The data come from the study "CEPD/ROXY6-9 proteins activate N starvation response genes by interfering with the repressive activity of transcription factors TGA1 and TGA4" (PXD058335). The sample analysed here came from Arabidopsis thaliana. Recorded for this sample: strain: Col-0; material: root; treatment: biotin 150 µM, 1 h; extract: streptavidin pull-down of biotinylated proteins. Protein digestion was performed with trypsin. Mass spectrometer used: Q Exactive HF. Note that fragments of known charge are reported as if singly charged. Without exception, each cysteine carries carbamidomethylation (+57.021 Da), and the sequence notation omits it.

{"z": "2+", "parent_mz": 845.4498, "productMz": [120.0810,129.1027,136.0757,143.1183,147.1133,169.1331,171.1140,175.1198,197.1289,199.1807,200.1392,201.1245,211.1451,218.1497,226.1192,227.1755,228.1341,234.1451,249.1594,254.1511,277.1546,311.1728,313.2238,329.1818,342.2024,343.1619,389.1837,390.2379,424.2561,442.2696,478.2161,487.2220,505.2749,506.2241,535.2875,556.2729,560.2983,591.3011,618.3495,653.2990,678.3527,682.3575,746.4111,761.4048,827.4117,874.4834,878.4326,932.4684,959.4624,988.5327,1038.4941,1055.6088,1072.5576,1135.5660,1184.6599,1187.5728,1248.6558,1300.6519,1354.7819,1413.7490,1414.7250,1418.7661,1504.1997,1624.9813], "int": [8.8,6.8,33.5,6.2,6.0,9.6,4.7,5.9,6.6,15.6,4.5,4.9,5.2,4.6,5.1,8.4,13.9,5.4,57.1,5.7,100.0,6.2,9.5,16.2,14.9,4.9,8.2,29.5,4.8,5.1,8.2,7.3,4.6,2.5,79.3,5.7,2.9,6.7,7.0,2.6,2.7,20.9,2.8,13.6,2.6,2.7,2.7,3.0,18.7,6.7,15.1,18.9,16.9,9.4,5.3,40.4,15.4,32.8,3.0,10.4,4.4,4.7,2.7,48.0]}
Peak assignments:
147.1133,y1
218.1497,y2
535.2875,y5
682.3575,y6
959.4624,y8
1072.5576,y9
1187.5728,y10
1300.6519,y11
1413.7490,y12
277.1546,b2
390.2379,b3
618.3495,b5
129.1027,y1-H2O
200.1392,y2-H2O
201.1245,y2-NH3
249.1594,a2
199.1807,internal LI-CO
227.1755,internal LI
228.1341,internal IN
342.2024,internal IID
343.1619,internal DIN
389.1837,internal PGYA
506.2241,internal DINY
120.0810,Imm-F
136.0757,Imm-Y
Putative peptide: YLIIDINYFPGYAK
Confidence: near certain, 99%
Could also be: none in contention
Mods: none; Monoisotopic mass: 1688.8814 Da; Share of listed intensity explained: 65%; Cleavages seen: 9 of 13; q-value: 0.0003; Organism: Arabidopsis thaliana; Measured neutral mass: 1688.885 Da